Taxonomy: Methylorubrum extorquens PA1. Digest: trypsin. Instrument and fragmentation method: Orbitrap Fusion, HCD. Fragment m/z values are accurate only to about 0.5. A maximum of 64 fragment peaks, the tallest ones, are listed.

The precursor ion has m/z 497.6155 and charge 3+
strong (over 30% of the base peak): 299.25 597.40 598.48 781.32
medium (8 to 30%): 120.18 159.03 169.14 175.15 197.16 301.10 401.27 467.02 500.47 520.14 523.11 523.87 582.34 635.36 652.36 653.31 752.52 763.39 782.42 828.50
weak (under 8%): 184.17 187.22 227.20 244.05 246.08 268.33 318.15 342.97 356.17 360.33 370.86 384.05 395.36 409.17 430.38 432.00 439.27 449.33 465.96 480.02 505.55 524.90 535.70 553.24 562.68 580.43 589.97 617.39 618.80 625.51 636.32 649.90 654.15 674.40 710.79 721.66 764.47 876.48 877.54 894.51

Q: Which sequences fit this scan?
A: EVTHADQLPVLLR
Estimated confidence: 99%

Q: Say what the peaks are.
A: y5 = 597.40, y5++ = 299.25, b7 = 781.32, y5 13C = 598.48, y3 = 401.27, b7-H2O = 763.39, y4 = 500.47, y1 = 175.15, b6-H2O = 635.36, b7 13C = 782.42, b7-H2O 13C = 764.47, b8 = 894.51

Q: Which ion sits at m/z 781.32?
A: Peak m/z 781.32 -> b7: the first 7 residues (EVTHADQ), charge 1+.

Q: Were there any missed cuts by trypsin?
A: Zero missed sites.

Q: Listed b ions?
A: b7 and b8.

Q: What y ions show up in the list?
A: y1, y3, y4 and y5.